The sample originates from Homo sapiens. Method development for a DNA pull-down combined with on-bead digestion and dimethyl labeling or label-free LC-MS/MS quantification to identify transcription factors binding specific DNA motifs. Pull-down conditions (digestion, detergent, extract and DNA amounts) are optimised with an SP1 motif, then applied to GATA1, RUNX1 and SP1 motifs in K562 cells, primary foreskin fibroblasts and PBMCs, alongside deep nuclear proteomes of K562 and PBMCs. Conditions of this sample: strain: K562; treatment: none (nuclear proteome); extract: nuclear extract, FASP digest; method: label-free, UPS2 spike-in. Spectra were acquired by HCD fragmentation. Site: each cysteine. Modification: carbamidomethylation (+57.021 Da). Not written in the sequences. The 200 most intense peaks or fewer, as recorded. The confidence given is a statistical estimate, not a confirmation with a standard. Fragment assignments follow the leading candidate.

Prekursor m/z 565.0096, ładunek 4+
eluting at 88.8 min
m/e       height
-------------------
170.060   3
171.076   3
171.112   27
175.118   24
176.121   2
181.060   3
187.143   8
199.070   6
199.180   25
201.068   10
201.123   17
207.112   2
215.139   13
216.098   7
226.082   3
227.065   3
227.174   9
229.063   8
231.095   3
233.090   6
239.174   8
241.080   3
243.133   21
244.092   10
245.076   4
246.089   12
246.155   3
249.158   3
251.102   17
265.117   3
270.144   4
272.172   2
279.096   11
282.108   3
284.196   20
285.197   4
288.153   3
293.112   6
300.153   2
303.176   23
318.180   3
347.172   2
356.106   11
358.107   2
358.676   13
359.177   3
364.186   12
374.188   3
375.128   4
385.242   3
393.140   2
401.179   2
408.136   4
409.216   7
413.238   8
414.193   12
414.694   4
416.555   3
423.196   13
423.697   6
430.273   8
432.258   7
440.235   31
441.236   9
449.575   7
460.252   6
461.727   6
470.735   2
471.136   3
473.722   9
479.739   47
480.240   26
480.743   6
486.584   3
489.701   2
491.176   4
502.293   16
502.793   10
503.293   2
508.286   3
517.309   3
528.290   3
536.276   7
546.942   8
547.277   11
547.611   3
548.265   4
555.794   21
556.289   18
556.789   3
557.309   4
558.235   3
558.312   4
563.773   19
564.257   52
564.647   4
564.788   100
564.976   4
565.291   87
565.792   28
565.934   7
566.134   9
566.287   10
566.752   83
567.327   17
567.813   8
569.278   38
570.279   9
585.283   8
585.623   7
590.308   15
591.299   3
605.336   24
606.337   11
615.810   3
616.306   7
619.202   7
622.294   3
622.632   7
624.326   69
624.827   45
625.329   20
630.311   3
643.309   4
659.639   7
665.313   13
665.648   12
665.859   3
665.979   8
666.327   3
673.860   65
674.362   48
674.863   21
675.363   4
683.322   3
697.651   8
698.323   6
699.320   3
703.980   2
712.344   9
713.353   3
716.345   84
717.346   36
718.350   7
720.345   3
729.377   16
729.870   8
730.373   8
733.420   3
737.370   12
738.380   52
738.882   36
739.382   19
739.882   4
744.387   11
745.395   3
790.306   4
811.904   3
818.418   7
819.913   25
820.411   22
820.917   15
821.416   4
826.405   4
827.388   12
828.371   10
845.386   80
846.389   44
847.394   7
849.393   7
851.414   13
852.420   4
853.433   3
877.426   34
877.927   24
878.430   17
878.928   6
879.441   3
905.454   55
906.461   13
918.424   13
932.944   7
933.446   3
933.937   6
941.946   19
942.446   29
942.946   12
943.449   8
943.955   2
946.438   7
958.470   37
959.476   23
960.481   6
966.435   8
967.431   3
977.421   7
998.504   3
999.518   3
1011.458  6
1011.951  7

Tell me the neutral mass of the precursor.
2256.009 Da, i.e. (m/z − 1.00728) × 4.

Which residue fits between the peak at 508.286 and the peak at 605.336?
The residue mass of proline (P) is 97.053, which matches the gap of 97.050.

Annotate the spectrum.
175.12 = y1+ +R, 409.22 = y3+ +SF, 508.29 = y4+ +V, 605.34 = y5+ +P, 303.18 = y5++, 502.29 = y8++ +NRK, 624.33 = y10++ +DE, 416.56 = y10+++, 673.86 = y11++ +V, 449.58 = y11+++, 738.38 = y12++ +E, 819.91 = y13++ +Y, 546.94 = y13+++, 877.43 = y14++ +D, 585.28 = y14+++, 941.95 = y15++ +E, 246.09 = b2+ +MN, 375.13 = b3+ +E, 619.20 = b5+ +ED, 615.81 = y10-NH3++, 729.38 = y12-H2O++, 932.94 = y15-H2O++, 229.06 = b2-NH3+, 358.11 = b3-NH3+, 408.14 = internal-EDY, 528.29 = internal-ENRK, 176.12 = y1+ 13C, 502.79 = y8++ 13C, 503.29 = y8++ 13C2, 547.28 = y13+++ 13C, 547.61 = y13+++ 13C2, 585.62 = y14+++ 13C, 606.34 = y5+ 13C, 624.83 = y10++ 13C, 625.33 = y10++ 13C2, 674.36 = y11++ 13C, 674.86 = y11++ 13C2, 675.36 = y11++ 13C3, 738.88 = y12++ 13C, 739.38 = y12++ 13C2, 739.88 = y12++ 13C3, 820.41 = y13++ 13C, 820.92 = y13++ 13C2, 821.42 = y13++ 13C3, 877.93 = y14++ 13C, 878.43 = y14++ 13C2, 878.93 = y14++ 13C3, 933.45 = y15-H2O++ 13C, 942.45 = y15++ 13C, 942.95 = y15++ 13C2, 943.45 = y15++ 13C3

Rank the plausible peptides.
1) MNEEDYEVDENRKPVSFR - 99%

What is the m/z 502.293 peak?
You are looking at y8++ at m/z 502.293, which corresponds to the last 8 residues (NRKPVSFR), charge 2+.

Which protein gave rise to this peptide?
SWI/SNF complex subunit SMARCC1 (SMARCC1, Q92922), residues 280 to 297.

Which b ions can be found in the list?
b2, b3 and b5.